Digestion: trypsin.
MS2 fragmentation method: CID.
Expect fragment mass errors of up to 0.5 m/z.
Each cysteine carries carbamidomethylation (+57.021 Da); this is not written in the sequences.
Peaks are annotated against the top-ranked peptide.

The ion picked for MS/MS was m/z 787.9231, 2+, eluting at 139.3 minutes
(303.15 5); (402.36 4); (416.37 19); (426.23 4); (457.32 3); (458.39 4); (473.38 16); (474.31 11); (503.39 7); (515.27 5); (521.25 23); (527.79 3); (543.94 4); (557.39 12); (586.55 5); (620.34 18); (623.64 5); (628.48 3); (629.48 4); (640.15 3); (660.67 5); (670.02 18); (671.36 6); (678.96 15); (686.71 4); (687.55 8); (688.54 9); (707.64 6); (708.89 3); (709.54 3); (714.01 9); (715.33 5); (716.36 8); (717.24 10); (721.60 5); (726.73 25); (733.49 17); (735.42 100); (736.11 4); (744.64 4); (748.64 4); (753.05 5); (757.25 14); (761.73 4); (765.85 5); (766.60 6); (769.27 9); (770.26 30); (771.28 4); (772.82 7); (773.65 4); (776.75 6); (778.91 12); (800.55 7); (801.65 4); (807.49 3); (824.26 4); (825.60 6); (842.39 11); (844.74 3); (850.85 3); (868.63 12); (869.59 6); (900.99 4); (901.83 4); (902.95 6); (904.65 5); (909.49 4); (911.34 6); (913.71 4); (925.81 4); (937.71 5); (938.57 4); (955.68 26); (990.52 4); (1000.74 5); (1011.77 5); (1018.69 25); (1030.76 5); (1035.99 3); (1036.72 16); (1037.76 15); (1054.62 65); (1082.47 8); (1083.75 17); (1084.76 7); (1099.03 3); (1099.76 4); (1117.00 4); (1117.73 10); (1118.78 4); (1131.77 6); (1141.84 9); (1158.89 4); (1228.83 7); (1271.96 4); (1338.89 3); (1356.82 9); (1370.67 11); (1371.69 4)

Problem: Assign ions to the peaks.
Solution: 521.25 -> y5; 620.34 -> y6 +V; 733.49 -> y7 +L; 904.65 -> y8 +K[Carbamyl]; 1018.69 -> y9 +N; 1131.77 -> y10 +I; 557.39 -> b6; 671.36 -> b7 +N; 842.39 -> b8 +K[Carbamyl]; 955.68 -> b9 +L; 1054.62 -> b10 +V; 1141.84 -> b11 +S; 1228.83 -> b12 +S; 1356.82 -> b13 +Q; 678.96 -> b13++; 735.42 -> b14++ +L; 503.39 -> y5-H2O; 426.23 -> b5-H2O; 1036.72 -> b10-H2O; 1338.89 -> b13-H2O; 303.15 -> a4; 416.37 -> a5 or y4-H2O; 778.91 -> precursor-H2O++

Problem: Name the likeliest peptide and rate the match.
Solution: ADGSLINK[Carbamyl]LVSSQLS [probable]

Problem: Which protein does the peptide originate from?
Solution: Uncharacterized protein YqeY (yqeY, P54464), residues 134 to 148.

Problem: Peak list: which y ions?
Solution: y5, y6, y7, y8, y9 and y10.